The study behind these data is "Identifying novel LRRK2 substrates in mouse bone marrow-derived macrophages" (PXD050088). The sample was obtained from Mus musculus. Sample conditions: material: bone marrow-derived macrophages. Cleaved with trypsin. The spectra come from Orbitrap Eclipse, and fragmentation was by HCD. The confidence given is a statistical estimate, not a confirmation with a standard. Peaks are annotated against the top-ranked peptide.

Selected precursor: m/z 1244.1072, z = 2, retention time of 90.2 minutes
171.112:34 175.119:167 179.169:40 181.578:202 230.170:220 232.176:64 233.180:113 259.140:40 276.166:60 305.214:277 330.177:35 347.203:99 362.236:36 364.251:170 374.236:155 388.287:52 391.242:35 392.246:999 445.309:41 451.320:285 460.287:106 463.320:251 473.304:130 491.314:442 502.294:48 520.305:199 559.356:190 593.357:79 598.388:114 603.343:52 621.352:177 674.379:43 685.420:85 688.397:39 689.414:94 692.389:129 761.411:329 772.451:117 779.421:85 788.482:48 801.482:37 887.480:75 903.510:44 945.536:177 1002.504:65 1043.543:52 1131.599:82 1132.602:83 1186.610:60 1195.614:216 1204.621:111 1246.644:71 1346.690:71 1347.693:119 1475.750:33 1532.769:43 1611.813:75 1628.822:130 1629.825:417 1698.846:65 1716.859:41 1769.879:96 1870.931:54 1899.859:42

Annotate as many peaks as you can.
| m/z | ion |
|---|---|
| 175.119 | y1 +R |
| 276.166 | y2 +T |
| 347.203 | y3 +A |
| 460.287 | y4 +L |
| 559.356 | y5 +V |
| 688.397 | y6 +E |
| 801.482 | y7 +L |
| 945.536 | y9 +GS |
| 1131.599 | y11 +GE |
| 1346.690 | y13 +TN |
| 1628.822 | y16 +PGQ |
| 392.246 | b1 +[+304.2071]-S |
| 520.305 | b2 +Q |
| 621.352 | b3 +T |
| 692.389 | b4 +A |
| 259.140 | y2-NH3 |
| 330.177 | y3-NH3 |
| 502.294 | b2-H2O |
| 603.343 | b3-H2O |
| 674.379 | b4-H2O |
| 761.411 | b5-H3PO4 |
| 1043.543 | b8-H3PO4 |
| 364.251 | a1 |
| 593.357 | a3 |
| 305.214 | whole tag |
| 1132.602 | y11 M+1 |

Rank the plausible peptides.
[+304.2071]-SQTAS[+79.9663]PGQTNGEGSLEVLATR (near certain)